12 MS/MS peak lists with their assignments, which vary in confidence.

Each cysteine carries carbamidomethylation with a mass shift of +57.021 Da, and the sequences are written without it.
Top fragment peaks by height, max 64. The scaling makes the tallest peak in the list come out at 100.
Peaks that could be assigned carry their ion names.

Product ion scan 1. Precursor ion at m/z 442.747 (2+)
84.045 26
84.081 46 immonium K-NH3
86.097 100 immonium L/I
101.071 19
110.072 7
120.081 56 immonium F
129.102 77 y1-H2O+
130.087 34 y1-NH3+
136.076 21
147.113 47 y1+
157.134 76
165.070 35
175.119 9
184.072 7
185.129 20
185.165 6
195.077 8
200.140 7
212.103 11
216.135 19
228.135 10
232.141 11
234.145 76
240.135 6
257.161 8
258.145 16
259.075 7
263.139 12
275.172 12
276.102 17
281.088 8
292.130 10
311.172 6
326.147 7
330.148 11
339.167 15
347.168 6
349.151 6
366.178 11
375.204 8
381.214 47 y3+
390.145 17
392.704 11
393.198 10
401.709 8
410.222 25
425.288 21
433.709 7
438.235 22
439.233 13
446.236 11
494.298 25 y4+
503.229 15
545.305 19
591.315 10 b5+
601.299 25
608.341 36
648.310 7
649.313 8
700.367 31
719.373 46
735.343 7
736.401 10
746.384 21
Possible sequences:
- KFN(+0.98)LSFK, near certain
Molecular formula: C43H65N9O11; Share of listed intensity explained: 33%

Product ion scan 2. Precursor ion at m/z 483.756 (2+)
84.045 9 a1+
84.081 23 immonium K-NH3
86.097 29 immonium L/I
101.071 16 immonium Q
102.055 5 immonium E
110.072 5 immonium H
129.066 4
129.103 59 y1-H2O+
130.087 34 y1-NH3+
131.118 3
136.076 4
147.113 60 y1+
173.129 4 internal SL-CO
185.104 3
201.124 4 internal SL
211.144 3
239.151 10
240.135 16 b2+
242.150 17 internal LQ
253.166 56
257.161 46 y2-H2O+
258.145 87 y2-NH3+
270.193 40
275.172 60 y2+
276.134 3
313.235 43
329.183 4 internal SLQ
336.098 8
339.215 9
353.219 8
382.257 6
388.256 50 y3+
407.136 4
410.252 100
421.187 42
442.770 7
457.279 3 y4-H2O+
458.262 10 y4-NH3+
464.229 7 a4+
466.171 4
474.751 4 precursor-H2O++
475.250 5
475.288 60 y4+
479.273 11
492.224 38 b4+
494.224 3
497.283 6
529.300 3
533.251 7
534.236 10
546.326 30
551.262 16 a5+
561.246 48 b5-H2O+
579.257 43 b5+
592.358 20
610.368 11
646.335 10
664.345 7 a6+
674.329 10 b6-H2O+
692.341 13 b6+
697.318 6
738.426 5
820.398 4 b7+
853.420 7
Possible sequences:
- (-18.01)-EKDHSLQK, near certain
Molecular formula: C41H67N13O14; Share of listed intensity explained: 62%

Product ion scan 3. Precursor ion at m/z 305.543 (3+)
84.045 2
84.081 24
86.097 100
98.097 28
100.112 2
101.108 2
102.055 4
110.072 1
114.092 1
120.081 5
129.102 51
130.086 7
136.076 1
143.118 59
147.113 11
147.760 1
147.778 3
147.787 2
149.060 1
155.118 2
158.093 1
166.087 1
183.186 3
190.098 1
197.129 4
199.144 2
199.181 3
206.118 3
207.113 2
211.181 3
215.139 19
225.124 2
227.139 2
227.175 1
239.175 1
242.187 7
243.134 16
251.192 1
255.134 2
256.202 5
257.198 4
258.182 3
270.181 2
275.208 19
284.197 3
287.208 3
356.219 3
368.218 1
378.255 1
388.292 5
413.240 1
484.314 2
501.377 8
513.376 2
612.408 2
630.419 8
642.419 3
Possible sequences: unassigned

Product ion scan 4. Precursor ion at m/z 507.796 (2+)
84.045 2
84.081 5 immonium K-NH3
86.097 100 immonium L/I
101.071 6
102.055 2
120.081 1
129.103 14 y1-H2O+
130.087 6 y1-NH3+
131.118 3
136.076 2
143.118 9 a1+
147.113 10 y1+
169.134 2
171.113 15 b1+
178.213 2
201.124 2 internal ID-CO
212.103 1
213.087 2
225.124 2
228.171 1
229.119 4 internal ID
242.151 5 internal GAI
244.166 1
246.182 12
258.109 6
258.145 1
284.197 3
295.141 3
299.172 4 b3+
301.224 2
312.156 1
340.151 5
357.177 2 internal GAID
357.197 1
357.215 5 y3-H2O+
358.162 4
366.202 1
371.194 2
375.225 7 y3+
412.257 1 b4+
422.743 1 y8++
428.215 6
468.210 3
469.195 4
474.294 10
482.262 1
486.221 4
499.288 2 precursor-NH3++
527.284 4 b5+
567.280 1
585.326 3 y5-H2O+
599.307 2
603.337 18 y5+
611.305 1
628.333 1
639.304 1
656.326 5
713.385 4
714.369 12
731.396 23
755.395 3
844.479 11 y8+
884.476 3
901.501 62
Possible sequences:
- (+42.01)-KGAIDLLN(+0.98)K, near certain
Molecular formula: C45H79N11O15; Share of listed intensity explained: 52%

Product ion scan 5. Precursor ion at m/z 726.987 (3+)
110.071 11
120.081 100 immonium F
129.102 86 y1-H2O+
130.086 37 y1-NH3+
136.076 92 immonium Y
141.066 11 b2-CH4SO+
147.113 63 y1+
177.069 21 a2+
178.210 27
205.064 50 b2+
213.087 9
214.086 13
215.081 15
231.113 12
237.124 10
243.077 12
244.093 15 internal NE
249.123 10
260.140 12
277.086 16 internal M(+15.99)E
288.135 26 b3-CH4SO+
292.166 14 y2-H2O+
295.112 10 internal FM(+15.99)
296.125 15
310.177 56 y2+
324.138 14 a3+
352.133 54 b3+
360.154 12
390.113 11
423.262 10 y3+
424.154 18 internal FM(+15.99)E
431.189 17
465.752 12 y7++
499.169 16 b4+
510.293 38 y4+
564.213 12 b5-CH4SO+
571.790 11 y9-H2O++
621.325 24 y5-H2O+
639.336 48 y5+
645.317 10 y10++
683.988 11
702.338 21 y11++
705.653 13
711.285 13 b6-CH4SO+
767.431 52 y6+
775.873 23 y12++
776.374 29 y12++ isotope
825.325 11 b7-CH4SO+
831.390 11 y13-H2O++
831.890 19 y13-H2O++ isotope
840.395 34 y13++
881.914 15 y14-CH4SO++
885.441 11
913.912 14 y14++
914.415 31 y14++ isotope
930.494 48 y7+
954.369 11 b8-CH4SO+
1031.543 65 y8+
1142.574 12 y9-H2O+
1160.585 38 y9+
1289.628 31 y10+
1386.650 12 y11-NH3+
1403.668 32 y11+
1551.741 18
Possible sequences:
- M(+15.99)GFM(+15.99)EFNEETYKESLYK at M+1, near certain
Molecular formula: C97H140N20O33S2; Share of listed intensity explained: 85%

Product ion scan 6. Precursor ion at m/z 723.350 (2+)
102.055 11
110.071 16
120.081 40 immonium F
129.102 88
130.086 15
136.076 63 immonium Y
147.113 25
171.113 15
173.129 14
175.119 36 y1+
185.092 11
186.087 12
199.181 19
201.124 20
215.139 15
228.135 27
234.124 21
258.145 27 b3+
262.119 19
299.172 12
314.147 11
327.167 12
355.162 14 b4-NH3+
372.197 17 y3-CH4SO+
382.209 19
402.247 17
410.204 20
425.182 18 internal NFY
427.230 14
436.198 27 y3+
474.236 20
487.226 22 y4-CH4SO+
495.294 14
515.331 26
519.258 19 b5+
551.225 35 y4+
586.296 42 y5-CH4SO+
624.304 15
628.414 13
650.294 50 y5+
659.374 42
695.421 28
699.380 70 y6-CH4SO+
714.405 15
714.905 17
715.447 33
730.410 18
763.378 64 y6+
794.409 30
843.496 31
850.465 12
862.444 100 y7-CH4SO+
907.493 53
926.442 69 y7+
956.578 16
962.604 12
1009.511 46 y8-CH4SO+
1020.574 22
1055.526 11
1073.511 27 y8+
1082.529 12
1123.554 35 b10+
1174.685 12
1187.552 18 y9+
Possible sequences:
- SGINFYLVDNM(+15.99)R at M+1, near certain
Molecular formula: C63H97N17O20S; Share of listed intensity explained: 49%

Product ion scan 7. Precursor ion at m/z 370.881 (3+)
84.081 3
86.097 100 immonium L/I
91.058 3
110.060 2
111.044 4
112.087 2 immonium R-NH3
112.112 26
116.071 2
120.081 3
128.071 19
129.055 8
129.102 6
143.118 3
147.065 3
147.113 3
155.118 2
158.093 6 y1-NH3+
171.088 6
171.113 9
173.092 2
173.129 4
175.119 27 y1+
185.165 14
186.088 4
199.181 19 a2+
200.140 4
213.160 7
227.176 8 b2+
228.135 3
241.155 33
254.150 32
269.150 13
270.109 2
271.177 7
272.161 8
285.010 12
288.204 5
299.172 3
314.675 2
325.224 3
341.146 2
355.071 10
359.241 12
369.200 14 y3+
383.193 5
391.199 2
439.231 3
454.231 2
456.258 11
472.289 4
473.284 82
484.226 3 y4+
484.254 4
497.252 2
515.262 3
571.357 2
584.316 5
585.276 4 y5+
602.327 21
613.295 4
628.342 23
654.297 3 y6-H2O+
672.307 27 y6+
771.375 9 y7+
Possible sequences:
- LLLVSTN(+0.98)GHR, near certain
Molecular formula: C48H83N15O15; Share of listed intensity explained: 32%

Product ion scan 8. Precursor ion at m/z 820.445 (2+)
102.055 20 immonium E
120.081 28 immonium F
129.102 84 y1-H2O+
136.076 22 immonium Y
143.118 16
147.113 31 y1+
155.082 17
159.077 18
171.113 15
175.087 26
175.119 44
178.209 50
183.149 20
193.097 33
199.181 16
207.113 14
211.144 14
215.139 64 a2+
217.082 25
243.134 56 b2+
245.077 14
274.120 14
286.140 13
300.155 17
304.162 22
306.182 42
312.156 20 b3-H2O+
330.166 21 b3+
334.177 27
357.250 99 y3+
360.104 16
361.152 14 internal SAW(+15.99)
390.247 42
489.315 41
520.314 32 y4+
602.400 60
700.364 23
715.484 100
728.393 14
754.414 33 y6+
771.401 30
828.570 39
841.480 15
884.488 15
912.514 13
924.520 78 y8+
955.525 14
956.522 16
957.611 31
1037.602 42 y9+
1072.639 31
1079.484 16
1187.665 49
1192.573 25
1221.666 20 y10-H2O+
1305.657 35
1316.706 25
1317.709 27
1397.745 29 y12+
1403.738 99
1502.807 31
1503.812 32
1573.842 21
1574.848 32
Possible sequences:
- IESAW(+15.99)LGISFYPLK, near certain
Molecular formula: C80H118N16O21; Share of listed intensity explained: 34%

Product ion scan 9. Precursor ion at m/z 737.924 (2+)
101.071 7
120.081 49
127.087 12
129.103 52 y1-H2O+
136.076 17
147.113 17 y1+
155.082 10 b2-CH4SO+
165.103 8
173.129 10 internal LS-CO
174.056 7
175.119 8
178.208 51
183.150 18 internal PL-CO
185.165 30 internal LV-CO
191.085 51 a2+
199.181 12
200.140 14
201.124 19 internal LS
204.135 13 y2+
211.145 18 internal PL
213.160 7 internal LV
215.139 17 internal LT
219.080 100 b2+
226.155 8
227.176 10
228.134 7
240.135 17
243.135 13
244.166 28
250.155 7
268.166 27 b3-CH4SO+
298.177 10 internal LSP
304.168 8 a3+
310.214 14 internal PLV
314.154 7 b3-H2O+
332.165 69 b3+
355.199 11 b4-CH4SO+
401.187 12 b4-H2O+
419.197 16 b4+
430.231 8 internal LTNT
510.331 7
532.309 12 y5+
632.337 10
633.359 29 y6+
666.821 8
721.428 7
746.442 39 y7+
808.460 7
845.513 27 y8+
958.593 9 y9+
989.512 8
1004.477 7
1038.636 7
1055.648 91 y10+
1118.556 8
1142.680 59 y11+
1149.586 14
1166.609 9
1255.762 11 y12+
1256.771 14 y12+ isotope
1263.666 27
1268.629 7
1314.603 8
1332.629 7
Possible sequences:
- M(+15.99)ALSPLVLTNTLGK at M+1, near certain
Molecular formula: C65H116N16O20S; Share of listed intensity explained: 67%

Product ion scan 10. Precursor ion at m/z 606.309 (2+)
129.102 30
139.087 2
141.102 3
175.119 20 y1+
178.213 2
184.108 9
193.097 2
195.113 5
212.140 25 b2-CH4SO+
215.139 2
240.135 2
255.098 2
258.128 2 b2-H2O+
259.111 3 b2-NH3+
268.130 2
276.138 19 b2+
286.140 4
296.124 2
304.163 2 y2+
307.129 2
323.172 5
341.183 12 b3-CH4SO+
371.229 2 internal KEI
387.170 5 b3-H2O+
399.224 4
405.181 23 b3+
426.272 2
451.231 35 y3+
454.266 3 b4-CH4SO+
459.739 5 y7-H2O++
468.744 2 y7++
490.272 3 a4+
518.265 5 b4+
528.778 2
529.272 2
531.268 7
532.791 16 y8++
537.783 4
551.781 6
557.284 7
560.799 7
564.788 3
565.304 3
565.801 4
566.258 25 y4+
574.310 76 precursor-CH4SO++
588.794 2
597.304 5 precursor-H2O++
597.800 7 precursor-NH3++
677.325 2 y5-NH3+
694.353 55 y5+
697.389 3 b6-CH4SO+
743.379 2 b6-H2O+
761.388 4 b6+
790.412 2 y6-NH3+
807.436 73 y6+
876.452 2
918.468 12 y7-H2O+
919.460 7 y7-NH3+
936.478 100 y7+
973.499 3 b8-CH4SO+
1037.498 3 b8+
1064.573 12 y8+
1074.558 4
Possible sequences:
- M(+15.99)KEIKDFER, near certain
Molecular formula: C52H86N14O17S; Share of listed intensity explained: 81%

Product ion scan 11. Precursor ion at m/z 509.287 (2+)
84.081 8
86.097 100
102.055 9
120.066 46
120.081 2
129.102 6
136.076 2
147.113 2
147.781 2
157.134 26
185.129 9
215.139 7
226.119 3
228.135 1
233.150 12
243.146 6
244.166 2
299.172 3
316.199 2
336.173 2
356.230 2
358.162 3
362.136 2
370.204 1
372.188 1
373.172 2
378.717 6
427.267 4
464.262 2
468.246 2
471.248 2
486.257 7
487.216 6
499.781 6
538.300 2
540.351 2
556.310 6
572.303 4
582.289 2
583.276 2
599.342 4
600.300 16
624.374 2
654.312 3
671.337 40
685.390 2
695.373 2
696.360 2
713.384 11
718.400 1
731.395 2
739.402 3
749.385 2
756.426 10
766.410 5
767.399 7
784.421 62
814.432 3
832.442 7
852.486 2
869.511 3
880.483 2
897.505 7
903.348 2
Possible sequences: not identified

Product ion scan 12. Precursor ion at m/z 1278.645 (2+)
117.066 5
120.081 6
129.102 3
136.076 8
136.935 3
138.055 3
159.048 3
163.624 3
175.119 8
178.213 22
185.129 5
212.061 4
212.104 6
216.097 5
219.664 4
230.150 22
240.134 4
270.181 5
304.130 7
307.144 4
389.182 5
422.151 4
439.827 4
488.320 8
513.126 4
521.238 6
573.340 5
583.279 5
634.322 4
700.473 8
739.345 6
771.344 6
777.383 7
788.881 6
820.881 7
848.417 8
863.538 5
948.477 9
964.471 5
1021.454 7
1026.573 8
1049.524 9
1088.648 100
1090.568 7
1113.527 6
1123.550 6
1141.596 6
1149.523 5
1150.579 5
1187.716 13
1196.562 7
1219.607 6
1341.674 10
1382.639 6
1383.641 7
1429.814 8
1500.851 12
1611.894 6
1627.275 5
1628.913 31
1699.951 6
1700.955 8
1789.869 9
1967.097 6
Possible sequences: unidentified

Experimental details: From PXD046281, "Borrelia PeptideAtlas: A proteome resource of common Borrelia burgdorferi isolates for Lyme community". Source organism: Borreliella burgdorferi. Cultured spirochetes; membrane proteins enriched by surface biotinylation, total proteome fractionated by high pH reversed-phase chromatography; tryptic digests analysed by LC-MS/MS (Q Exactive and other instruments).